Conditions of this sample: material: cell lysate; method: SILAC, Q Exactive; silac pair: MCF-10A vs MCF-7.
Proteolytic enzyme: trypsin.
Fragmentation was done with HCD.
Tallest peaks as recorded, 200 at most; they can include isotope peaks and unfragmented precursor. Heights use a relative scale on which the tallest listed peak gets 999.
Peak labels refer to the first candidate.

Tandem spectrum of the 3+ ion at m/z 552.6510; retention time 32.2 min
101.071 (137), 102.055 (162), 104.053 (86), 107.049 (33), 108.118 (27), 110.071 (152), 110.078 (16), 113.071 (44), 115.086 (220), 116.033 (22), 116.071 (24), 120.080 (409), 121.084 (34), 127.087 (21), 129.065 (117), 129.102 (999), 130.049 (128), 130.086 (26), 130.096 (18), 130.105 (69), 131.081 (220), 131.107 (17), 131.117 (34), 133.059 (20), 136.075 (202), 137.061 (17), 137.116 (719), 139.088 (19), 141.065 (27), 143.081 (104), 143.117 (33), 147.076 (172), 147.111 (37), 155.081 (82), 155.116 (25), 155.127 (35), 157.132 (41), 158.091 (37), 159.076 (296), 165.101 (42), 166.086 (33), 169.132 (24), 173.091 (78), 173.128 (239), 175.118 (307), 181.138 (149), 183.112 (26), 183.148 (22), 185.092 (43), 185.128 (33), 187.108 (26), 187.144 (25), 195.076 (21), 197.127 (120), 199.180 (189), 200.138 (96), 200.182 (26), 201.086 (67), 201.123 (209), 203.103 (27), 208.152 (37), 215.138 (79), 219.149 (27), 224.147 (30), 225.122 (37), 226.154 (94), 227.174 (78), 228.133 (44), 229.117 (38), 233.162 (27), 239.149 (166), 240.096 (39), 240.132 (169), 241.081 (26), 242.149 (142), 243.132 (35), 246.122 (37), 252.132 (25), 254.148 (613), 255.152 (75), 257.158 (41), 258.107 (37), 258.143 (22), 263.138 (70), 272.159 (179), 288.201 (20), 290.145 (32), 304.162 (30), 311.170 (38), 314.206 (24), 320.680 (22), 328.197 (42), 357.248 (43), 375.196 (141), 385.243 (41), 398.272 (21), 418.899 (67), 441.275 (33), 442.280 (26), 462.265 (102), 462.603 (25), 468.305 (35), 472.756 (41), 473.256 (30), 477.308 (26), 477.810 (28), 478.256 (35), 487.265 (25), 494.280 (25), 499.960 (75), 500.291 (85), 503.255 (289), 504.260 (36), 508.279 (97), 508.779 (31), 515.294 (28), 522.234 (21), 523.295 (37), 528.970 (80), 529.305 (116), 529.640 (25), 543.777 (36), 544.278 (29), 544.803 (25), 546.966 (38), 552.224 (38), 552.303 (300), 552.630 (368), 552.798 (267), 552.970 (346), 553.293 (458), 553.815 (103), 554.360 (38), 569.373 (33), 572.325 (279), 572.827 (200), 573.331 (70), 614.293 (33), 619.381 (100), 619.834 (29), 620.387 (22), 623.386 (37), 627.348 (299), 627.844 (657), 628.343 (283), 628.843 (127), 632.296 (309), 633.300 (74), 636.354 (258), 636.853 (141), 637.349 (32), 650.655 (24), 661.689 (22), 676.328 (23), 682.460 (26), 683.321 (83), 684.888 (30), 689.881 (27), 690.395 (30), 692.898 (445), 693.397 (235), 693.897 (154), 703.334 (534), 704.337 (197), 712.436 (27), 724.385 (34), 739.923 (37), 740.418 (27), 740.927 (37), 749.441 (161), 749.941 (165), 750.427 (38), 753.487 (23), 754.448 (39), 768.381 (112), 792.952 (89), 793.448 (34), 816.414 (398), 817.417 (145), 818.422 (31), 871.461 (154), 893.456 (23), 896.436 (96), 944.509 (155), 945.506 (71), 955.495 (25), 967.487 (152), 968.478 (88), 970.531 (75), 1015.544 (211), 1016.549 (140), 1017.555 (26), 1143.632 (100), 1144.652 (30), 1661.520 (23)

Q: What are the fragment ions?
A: 175.118 = y1 +R, 304.162 = y2 +E, 375.196 = y3 +A, 503.255 = y4 +Q, 252.132 = y4^2, 632.296 = y5 +E, 703.334 = y6 +A, 816.414 = y7 +L, 944.509 = y8 +K, 472.756 = y8^2, 1015.544 = y9 +A, 508.279 = y9^2, 1143.632 = y10 +K, 572.325 = y10^2, 636.354 = y11^2 +Q, 692.898 = y12^2 +I, 462.265 = y12^3, 749.441 = y13^2 +L, 499.960 = y13^3, 792.952 = y14^2 +S, 528.970 = y14^3, 159.076 = b2 +AS, 272.159 = b3 +L, 385.243 = b4 +I, 712.436 = b7 +QKA, 477.308 = b9^2 +KL, 158.091 = y1-NH3, 614.293 = y5-H2O, 627.348 = y11-H2O^2, 627.844 = y11-NH3^2, 740.927 = y13-NH3^2, 141.065 = b2-H2O, 254.148 = b3-H2O, 623.386 = b6-H2O, 468.305 = b9-H2O^2, 131.081 = a2, 357.248 = a4, 157.132 = internal LA-CO, 173.091 = internal AE-CO, 173.128 = internal SL-CO, 183.112 = internal SL-H2O, 185.128 = internal LA, 199.180 = internal LI-CO, 200.138 = internal KA, 201.086 = internal AE, 201.123 = internal SL, 227.174 = internal LI, 240.096 = internal EQ-H2O, 242.149 = internal IQ, 257.158 = internal QK, 258.107 = internal EQ, 314.206 = internal SLI, 328.197 = internal QKA, 101.071 = imm. Q, 102.055 = imm. E, 200.182 = internal LI-CO+i, 255.152 = b3-H2O+i, 462.603 = y12^3+i, 473.256 = y8^2+i, 477.810 = b9^2+i, 500.291 = y13^3+i, 504.260 = y4+i, 508.779 = y9^2+i, 529.305 = y14^3+i, 529.640 = y14^3+2i, 572.827 = y10^2+i, 573.331 = y10^2+2i, 628.343 = y11-NH3^2+i, 628.843 = y11-NH3^2+2i, 633.300 = y5+i, 636.853 = y11^2+i, 637.349 = y11^2+2i, 693.397 = y12^2+i, 693.897 = y12^2+2i, 704.337 = y6+i, 749.941 = y13^2+i, 793.448 = y14^2+i, 817.417 = y7+i, 818.422 = y7+2i, 945.506 = y8+i, 1016.549 = y9+i, 1017.555 = y9+2i

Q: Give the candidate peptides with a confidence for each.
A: ASLIQKAKLAEQAER, probability 0.99